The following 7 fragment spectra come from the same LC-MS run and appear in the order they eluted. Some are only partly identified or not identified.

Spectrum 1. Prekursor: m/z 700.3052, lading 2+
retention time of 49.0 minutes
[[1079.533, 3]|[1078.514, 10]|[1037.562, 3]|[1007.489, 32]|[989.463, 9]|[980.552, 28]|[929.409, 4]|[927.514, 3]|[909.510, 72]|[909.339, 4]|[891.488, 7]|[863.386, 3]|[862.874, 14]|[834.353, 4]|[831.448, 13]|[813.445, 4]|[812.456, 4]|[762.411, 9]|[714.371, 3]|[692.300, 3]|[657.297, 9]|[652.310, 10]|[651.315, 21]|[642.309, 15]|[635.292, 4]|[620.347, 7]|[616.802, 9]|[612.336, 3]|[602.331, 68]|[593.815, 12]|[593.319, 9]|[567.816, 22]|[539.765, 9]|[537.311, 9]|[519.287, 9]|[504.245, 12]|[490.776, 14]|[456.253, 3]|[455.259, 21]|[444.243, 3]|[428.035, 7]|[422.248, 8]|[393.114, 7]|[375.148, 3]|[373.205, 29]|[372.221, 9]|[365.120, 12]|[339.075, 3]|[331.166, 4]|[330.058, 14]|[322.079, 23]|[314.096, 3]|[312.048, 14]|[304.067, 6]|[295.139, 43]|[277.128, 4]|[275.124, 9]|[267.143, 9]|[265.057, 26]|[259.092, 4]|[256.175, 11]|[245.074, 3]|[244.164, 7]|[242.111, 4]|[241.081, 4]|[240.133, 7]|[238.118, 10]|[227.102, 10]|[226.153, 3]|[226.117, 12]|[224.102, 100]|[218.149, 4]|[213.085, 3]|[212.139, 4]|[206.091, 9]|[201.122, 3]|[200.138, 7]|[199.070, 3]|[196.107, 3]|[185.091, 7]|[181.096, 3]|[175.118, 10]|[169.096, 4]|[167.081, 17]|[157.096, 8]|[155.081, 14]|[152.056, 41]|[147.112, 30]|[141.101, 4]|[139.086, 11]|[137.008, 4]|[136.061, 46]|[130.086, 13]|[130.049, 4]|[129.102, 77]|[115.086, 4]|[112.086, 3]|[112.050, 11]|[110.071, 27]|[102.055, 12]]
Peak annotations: Imm-E 102.055, Imm-R-NH3 112.086, y_1-H2O 129.102, y_1-NH3 130.086, int. AP-CO 141.101, y_1 147.112, int. PG 155.081, int. PS-CO 157.096, b_2-H3PO4 167.081, int. AP 169.096, int. PS 185.091, int. SI 201.122, b_3-H3PO4 224.102, int. PGA 226.117, int. PE 227.102, b_2 265.057, b_4-H3PO4 295.139, b_3-H2O 304.067, b_3 322.079, a_4 365.120, y_3 373.205, b_4 393.114, y_8-H3PO4 2+ 455.259, y_9-H3PO4 2+ 490.776, y_8 2+ 504.245, y_10-H3PO4 2+ 519.287, y_9 2+ 539.765, y_11-H3PO4 2+ 567.816, y_5-H3PO4 612.336, y_11 2+ 616.802, int. PSIRT[+79.9663] 635.292, prec-H3PO4 2+ 651.315, y_5-H2O 692.300, y_7-H3PO4 812.456, y_8-H3PO4 909.510, b_9-H3PO4 929.409, y_9-H3PO4 980.552, y_8-H2O 989.463, y_8 1007.489, y_10-H3PO4 1037.562, y_9 1078.514
Candidate: S[+79.9663]PGAPSIRT[+79.9663]PEK (0.80); or S[+79.9663]PGAPS[+79.9663]IRTPEK (0.15)

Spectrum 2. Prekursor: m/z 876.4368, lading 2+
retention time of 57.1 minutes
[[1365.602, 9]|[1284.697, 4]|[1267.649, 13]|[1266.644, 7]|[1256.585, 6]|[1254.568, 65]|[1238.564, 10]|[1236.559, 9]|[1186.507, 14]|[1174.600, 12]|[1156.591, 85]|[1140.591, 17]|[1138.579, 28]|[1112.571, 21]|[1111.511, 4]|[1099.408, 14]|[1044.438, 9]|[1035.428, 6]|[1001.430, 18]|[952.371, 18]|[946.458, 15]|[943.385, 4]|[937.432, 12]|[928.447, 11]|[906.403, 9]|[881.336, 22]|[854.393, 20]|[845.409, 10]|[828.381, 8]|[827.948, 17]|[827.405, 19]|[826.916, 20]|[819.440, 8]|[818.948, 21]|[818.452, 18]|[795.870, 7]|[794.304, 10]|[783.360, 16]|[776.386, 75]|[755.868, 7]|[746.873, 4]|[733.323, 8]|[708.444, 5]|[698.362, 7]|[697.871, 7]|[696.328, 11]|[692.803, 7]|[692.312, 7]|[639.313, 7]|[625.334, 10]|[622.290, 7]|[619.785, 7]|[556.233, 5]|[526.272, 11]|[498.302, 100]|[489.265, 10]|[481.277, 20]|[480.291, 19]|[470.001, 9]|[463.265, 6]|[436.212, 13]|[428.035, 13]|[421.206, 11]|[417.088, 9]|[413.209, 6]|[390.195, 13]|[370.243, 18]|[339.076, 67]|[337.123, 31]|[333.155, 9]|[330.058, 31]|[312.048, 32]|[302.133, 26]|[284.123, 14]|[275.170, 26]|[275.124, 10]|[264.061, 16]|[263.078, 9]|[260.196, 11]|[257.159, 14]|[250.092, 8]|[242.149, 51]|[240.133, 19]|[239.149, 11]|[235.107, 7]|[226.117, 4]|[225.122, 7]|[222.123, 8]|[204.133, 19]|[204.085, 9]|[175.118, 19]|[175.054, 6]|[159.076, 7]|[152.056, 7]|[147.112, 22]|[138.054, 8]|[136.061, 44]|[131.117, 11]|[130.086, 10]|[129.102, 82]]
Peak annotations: y_1 175.118, b_2-NH3 225.122, b_2 242.149, b_3 370.243, y_4 436.212, b_4-H2O 480.291, b_4-NH3 481.277, b_4 498.302, b_6 708.444, y_14 2+ 755.868, y_8 776.386, y_9-H3PO4 845.409, y_9 943.385, y_10-H3PO4 946.458, y_10 1044.438, y_12-H3PO4 1156.591, y_12-H2O 1236.559, y_12 1254.568, y_13-NH3 1365.602
Candidate: LQKQPLTS[+79.9663]PGSVSSSR (0.95)
Matched intensity: 32% | Protein match: Dematin actin binding protein (Dmtn, A0A8I6AT61)

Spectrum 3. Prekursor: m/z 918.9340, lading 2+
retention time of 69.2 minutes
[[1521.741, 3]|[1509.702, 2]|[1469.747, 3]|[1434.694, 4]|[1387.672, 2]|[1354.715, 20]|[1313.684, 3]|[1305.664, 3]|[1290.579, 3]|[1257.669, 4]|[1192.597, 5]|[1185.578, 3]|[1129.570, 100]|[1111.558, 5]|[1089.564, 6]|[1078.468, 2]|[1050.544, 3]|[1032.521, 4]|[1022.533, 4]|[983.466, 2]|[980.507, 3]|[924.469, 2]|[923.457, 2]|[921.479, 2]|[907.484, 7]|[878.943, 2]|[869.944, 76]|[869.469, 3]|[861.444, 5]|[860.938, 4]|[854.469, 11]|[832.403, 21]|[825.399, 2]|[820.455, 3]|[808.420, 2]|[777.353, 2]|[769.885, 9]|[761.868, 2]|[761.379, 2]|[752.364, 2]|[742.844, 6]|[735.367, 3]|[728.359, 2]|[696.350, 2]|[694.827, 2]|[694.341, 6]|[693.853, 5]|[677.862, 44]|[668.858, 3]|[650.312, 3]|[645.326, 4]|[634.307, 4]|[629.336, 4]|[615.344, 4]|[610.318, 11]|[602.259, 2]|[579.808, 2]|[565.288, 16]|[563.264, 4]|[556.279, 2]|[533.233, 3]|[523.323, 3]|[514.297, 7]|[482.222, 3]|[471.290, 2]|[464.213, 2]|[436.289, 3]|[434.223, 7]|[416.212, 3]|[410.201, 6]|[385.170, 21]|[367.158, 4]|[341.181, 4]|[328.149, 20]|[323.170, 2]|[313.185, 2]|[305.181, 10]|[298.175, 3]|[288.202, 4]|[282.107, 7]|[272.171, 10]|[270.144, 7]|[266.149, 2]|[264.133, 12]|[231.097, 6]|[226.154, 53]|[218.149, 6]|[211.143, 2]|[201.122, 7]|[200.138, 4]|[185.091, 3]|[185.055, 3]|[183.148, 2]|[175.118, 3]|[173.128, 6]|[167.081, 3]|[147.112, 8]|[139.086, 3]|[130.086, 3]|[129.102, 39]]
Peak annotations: y_1-H2O 129.102, y_1-NH3 130.086, y_1 147.112, int. SP-H2O 167.081, a_2 173.128, int. PL-CO 183.148, int. SP 185.091, y_2-H2O 200.138, b_2 201.122, int. PL 211.143, y_2 218.149, int. PK 226.154, b_3-H3PO4 270.144, int. PLS 298.175, y_3 305.181, int. DPK 341.181, b_4-H3PO4 385.170, y_4-H2O 416.212, y_4 434.223, int. PKPL 436.289, b_5-H3PO4 482.222, int. PKPLS 523.323, y_11-H2O 2+ 556.279, y_5 563.264, y_11 2+ 565.288, b_6-H3PO4 610.318, y_12 2+ 629.336, y_6 634.307, y_13-H2O 2+ 668.858, y_13 2+ 677.862, b_15-H3PO4 2+ 761.379, y_15-H3PO4 2+ 769.885, b_8-H3PO4 820.455, y_8 832.403, prec-H3PO4 2+ 869.944, b_9-H3PO4 907.484, y_10 1032.521, y_11-H2O 1111.558, y_11 1129.570, y_12 1257.669, b_13-H3PO4 1305.664, y_13 1354.715, b_14-H3PO4 1434.694, y_14 1469.747, b_15-H3PO4 1521.741
Candidate: SLS[+79.9663]DPKPLSPTAEESAK (0.95)
Matched intensity: 72%

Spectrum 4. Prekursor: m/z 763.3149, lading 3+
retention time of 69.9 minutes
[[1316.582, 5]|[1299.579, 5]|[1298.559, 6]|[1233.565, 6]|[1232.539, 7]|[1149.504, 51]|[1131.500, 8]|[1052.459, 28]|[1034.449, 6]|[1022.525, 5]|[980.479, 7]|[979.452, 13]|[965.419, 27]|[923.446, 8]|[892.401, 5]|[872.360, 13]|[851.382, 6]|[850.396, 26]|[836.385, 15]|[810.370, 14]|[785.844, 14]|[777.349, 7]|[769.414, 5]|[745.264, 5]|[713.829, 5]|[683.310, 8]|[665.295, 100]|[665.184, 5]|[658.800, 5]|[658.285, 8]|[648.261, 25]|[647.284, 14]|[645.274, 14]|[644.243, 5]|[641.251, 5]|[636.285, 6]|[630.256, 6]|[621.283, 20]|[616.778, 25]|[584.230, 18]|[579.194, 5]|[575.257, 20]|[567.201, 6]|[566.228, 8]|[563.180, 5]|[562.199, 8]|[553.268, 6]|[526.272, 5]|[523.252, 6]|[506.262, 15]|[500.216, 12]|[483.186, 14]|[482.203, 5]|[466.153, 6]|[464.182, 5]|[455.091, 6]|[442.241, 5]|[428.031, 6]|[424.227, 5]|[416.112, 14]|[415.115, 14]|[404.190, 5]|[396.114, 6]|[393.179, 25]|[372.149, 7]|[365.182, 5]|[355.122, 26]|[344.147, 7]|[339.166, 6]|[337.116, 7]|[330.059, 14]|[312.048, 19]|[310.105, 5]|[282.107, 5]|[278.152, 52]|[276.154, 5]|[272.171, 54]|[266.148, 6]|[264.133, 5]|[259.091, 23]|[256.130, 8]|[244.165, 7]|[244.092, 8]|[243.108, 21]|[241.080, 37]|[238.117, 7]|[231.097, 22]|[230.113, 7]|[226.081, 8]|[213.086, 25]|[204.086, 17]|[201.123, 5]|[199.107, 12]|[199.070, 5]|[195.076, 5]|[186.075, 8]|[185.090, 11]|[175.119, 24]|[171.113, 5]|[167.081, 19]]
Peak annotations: a_2 231.097, int. TGP-H2O 238.117, b_2-H2O 241.080, int. TGP 256.130, b_2 259.091, y_2 278.152, b_3-H2O 355.122, int. ENQ 372.149, y_3 393.179, b_4-H2O 483.186, y_4 506.262, y_10 2+ 575.257, b_5-H2O 584.230, y_11-H3PO4 2+ 616.778, y_5 621.283, b_6-H2O 641.251, y_7 850.396, y_8 965.419, y_9-H2O 1034.449, y_9 1052.459, y_10-H2O 1131.500, y_10 1149.504, y_11-H3PO4 1232.539
Candidate: EENQTGPTTT[+79.9663]PSDTQDLDMK (0.85); or EENQT[+79.9663]GPTTTPSDTQDLDMK (0.05)
Matched intensity: 37% | Protein match: Paralemmin-1 (Palm, Q920Q0)

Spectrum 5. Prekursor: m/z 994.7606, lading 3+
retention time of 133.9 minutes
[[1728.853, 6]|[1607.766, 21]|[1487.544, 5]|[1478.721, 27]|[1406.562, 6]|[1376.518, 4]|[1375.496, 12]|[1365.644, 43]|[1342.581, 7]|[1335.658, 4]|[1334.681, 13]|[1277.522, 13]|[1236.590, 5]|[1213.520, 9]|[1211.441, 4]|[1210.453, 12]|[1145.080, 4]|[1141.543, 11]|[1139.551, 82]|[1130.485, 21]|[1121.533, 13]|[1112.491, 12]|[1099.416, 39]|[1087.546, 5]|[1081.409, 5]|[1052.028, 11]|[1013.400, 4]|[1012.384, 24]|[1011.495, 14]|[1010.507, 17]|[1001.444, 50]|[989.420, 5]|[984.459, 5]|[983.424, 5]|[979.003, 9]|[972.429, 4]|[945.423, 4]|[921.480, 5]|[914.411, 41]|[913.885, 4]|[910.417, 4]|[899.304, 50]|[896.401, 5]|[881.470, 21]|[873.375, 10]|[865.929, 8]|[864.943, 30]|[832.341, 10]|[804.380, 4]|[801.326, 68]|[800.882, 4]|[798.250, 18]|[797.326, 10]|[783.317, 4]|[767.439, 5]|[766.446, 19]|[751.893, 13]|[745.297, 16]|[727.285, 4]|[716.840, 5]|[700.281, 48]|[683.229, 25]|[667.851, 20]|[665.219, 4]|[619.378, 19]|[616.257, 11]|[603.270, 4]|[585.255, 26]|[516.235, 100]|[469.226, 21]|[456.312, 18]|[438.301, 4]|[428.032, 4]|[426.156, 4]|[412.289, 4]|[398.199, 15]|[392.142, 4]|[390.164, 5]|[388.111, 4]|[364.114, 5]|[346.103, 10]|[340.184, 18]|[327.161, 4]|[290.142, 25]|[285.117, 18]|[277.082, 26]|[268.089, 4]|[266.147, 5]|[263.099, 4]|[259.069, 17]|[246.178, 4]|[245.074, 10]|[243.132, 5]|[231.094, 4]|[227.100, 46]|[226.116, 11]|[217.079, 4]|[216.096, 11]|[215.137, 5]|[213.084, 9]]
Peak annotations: int. TI 215.137, int. ES 217.079, int. EP 227.100, int. EL 243.132, int. DE 245.074, int. FD 263.099, int. EM[+15.9949] 277.082, y_2 290.142, int. PEL 340.184, int. M[+15.9949]ES-H2O 346.103, int. M[+15.9949]ES 364.114, int. LEM[+15.9949] 390.164, int. FDE 392.142, b_4-H2O 438.301, b_4 456.312, int. EPEL 469.226, y_4 516.235, y_5-H3PO4 585.255, int. PELEM[+15.9949] 616.257, b_5 619.378, y_5-H2O 665.219, y_5 683.229, y_6-H3PO4 700.281, int. PELEM[+15.9949]E 745.297, b_6 766.446, y_6 798.250, y_7-H3PO4 801.326, b_13 2+ 804.380, y_15-H3PO4 2+ 873.375, b_7 881.470, y_7 899.304, y_8-H3PO4 914.411, y_9-H3PO4 1001.444, b_8 1010.507, y_8 1012.384, y_9-H2O 1081.409, y_9 1099.416, b_9-H2O 1121.533, y_10-H3PO4 1130.485, b_9 1139.551, y_10-H2O 1210.453, y_10-NH3 1211.441, b_10 1236.590, y_11-H3PO4 1277.522, b_11 1365.644, y_11 1375.496, y_12-H3PO4 1406.562, b_12 1478.721, b_13 1607.766
Candidate: KTILYFDEEPELEM[+15.9949]ESLTDS[+79.9663]PEDR (0.90)
Matched intensity: 74% | Protein match: Protein piccolo (Pclo, Q9JKS6)

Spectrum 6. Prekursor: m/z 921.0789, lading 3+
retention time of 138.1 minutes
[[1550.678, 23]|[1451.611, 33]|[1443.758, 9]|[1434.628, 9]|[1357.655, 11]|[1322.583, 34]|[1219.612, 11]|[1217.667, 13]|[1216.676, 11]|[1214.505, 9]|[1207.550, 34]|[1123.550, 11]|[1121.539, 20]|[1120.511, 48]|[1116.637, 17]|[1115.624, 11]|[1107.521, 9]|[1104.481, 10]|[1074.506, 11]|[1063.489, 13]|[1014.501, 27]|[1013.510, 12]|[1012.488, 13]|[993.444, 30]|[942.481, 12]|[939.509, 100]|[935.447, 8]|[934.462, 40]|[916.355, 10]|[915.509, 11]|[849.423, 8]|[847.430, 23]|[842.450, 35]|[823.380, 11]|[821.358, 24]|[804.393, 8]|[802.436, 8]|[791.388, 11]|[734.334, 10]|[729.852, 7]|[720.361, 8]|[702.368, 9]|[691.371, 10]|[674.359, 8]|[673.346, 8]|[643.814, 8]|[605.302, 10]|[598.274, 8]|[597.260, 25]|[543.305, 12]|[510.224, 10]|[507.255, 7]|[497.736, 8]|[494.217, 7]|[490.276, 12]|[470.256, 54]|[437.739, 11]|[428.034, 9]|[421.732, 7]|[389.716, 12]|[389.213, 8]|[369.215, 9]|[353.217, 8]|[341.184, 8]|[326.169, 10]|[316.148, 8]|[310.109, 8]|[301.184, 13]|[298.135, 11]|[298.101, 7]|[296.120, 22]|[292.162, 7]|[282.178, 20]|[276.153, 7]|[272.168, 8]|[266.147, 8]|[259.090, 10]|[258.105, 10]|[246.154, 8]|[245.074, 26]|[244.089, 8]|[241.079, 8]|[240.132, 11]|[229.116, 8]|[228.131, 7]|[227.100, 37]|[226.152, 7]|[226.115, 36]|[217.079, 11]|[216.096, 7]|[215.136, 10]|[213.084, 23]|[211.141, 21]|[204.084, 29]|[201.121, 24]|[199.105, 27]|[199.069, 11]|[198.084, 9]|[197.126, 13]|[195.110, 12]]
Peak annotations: y_2 246.154, int. VSE-H2O 298.135, int. VSE 316.148, y_4 490.276, b_10-H2O 2+ 597.260, y_5 605.302, y_6 734.334, b_14 2+ 821.358, y_7 847.430, y_8 934.462, b_9-H3PO4 1012.488, y_9 1063.489, y_10 1120.511, y_11 1207.550, y_12 1322.583, y_13-NH3 1434.628, y_13 1451.611, y_14 1550.678
Candidate: KREDS[+79.9663]VSEVTVEDSGESLEDLMAR (0.50); or KREDSVS[+79.9663]EVTVEDSGESLEDLMAR (0.40); or KREDSVSEVT[+79.9663]VEDSGESLEDLMAR (0.10)

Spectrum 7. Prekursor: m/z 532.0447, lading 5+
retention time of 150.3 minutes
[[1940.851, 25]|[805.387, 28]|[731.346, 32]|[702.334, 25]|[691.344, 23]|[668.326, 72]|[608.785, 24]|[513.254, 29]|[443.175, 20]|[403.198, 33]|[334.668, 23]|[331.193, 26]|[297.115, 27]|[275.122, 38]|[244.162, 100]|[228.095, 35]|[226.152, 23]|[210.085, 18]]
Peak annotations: y_2-H2O 226.152, y_2 244.162, int. HH 275.122, y_3 331.193, y_6 2+ 334.668, y_7 2+ 403.198, y_5-H2O 513.254, y_10 2+ 608.785, y_6 668.326, y_7 805.387
Candidate: SSSASS[+79.9663]PPKKEHHHHHHHAESPK (0.30); or S[+79.9663]SSASSPPKKEHHHHHHHAESPK (0.10); or SSSAS[+79.9663]SPPKKEHHHHHHHAESPK (0.10); or SS[+79.9663]SASSPPKKEHHHHHHHAESPK (0.05)

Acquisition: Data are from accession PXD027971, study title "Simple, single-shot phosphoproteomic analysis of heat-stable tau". Species listed for the study: Macaca mulatta and Rattus norvegicus. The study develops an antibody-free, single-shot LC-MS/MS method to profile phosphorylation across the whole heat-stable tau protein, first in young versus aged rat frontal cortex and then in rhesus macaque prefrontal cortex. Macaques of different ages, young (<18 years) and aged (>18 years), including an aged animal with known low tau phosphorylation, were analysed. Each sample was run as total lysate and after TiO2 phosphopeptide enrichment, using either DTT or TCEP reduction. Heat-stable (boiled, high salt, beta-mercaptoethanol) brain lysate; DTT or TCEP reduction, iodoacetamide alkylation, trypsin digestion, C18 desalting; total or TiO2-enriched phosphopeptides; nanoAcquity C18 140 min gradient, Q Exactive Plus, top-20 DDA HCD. Digestion was done with trypsin.